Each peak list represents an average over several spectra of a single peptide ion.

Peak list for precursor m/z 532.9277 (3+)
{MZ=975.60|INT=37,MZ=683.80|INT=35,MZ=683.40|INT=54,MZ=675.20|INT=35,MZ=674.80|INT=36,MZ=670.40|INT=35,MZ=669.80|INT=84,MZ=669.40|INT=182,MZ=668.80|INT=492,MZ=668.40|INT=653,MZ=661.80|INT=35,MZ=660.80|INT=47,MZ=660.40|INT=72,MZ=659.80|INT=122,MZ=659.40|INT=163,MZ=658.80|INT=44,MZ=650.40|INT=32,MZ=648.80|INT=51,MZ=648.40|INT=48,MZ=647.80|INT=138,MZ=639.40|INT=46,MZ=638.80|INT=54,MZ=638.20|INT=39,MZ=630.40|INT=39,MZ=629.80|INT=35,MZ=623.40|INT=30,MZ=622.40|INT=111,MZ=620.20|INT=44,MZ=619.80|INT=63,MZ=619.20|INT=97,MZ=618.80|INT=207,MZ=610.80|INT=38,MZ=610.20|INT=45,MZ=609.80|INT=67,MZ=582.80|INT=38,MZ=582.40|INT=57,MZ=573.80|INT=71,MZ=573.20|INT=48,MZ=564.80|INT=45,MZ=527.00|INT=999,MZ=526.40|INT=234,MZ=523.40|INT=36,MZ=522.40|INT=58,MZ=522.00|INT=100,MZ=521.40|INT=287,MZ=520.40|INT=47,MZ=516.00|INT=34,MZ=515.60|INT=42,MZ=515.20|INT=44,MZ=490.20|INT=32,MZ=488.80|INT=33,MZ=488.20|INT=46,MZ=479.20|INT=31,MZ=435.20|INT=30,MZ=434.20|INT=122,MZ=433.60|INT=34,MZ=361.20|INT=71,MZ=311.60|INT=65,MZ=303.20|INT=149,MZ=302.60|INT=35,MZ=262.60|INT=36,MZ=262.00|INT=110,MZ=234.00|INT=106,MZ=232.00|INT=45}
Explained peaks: 303.20 y3, 434.20 y4, 521.40 y5, 622.40 y6, 618.80 y11^2+, 668.40 y12^2+, 262.00 b2, 361.20 b3, 975.60 b8, 582.40 b10^2+, 647.80 b11^2+, 683.40 b12^2+, 659.40 y12-18^2+, 234.00 a2, 527.00 precursor-18^3+, 435.20 y4 13C, 623.40 y6 13C
Matches:
1) NFVEKDLETSMAGR 99%
Elemental formula: C67H109N19O24S | Theoretical neutral mass: 1595.7614 Da | Bond coverage: 7 of 13 | Stretches of unproven order: N1-F2, E4-E8, G13-R14

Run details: The sample was taken from Danio rerio. For these spectra the fragmentation method was CID. Fragment tolerance: 0.5 m/z.